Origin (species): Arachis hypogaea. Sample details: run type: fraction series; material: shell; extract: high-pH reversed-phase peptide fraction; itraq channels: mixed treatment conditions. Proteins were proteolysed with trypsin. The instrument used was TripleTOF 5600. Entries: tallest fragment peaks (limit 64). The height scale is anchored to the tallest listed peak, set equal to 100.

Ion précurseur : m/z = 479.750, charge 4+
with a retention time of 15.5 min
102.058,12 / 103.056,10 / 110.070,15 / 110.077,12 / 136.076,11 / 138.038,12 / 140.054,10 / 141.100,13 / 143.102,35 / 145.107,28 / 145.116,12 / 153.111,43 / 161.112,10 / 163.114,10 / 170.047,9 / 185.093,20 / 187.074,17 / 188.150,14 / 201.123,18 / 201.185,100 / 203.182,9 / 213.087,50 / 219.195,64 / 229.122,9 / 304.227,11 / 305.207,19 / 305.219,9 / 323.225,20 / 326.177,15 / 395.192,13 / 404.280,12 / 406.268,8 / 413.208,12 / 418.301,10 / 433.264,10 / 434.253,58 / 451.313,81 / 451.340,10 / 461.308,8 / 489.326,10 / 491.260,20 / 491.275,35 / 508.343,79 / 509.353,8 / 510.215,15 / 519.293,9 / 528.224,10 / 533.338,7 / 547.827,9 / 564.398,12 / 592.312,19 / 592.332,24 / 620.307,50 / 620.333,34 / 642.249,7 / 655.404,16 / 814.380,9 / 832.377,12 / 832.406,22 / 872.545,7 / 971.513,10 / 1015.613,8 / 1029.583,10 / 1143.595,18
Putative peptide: (itraq8)-EGEPDLSNNFGK(itraq8) picked at isotope +1, probability 0.60; alternatively (itraq8)-EGEPDLSN(deam)NFGK(itraq8), probability 0.15; alternatively (itraq8)-EGEPDLSNN(deam)FGK(itraq8), probability 0.10
Neutral mass: 1914.971 Da (M+1 peak)
Matched peaks (top candidate): 434.25 -> b1+ | 451.31 -> y1+ | 491.28 -> b2+ | 508.34 -> y2+ | 592.33 -> a3+ | 620.31 -> b3+ | 655.40 -> y3+ | 814.38 -> b5-H2O+ | 832.41 -> b5+